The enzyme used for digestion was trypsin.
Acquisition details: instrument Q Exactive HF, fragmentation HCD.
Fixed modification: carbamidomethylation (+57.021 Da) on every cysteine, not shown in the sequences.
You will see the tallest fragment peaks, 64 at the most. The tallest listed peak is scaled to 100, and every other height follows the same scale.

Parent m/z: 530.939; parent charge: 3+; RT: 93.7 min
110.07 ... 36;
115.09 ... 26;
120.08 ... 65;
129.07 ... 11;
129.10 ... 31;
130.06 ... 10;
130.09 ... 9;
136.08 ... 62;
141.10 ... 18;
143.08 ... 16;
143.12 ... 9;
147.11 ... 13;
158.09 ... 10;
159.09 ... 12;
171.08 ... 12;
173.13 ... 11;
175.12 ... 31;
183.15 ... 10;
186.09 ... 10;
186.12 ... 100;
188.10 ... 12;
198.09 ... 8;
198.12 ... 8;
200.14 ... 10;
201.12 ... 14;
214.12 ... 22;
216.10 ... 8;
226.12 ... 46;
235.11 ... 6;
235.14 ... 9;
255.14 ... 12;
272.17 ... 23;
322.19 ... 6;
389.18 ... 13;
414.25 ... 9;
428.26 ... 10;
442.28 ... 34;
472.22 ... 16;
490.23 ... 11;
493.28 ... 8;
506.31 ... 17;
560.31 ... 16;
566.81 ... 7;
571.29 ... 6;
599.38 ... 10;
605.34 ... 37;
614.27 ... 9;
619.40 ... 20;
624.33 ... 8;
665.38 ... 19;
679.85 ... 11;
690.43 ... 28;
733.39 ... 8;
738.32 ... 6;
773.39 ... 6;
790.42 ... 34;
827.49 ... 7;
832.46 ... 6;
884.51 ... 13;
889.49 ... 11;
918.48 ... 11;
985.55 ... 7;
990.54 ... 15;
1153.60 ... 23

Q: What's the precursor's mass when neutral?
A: With 1.00728 as the proton mass, (m/z − 1.00728) × 3 = 1589.795 Da.

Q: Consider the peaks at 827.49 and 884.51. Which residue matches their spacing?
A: Spacing 57.02 -> glycine (G), residue mass 57.02.

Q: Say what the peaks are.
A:
y1	175.12
y2	322.19
y4	506.31
y5	619.40
y6	690.43
y7	827.49
y7++	414.25
y8	884.51
y9	985.55
y9++	493.28
y10++	566.81
y11++	624.33
b2	216.10
y1-NH3	158.09
y12-NH3++	679.85
b2-H2O	198.09
a2	188.10
immonium H	110.07
immonium F	120.08

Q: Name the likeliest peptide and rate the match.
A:
1) NTQDFTGHALALFR | very strong, 99%

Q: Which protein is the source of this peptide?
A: Rab GDP dissociation inhibitor (GEV33_008900, A0A8J6LHR8), residues 179 to 192.

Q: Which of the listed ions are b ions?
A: b2.

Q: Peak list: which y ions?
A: y1, y2, y4, y5, y6, y7, y8, y9, y10 and y11.